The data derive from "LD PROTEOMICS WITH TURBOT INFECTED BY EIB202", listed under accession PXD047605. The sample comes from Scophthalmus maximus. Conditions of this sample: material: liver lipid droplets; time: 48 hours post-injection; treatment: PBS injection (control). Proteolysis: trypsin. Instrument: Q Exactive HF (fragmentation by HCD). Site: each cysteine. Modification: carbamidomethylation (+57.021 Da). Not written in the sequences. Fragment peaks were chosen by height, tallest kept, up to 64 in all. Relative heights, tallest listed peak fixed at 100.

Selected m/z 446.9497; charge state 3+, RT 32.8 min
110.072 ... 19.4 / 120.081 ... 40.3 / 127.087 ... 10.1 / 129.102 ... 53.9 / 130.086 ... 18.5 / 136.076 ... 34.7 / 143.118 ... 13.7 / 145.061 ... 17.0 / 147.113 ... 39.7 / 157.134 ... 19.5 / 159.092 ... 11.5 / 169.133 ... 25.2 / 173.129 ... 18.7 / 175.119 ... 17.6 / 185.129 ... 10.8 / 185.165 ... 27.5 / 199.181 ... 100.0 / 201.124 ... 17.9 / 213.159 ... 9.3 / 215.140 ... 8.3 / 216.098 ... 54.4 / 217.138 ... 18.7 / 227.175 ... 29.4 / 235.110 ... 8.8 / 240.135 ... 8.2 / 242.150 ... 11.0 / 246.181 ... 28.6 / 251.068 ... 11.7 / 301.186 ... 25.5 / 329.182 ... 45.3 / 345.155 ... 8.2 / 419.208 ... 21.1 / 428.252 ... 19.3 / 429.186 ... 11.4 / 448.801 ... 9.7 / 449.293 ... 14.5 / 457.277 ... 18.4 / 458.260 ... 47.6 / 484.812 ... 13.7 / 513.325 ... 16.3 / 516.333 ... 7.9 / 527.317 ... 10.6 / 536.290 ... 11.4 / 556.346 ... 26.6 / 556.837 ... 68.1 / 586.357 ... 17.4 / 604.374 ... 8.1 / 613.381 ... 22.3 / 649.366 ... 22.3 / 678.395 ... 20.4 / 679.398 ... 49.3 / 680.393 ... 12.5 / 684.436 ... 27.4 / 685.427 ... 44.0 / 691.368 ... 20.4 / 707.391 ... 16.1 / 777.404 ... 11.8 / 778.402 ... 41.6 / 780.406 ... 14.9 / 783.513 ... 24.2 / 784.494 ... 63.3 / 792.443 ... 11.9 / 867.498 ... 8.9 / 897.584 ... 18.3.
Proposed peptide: ILSGAIVVKPN[+0.9840]VK
Match probability: 0.98
Lower-ranked matches: nothing close
PTMs: deamidation on N11 | Precursor mass error: -0.7 ppm | Matched intensity: 47% | Bonds covered: 11 of 12 | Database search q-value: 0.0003 | Residues the ladder does not order: P10-N11
Interpreted peaks: 129.102 = y1-H2O | 130.086 = y1-NH3 | 147.113 = y1 | 199.181 = a2 | 216.098 = int. SGA | 227.175 = b2 | 242.150 = int. GAI | 246.181 = y2 | 329.182 = int. LSGA | 449.293 = y8 2+ | 458.260 = y4 | 484.812 = y9 2+ | 513.325 = y10 2+ | 556.837 = y11 2+ | 586.357 = y5 | 604.374 = y12-H2O 2+ | 613.381 = y12 2+ | 685.427 = y6 | 784.494 = y7 | 897.584 = y8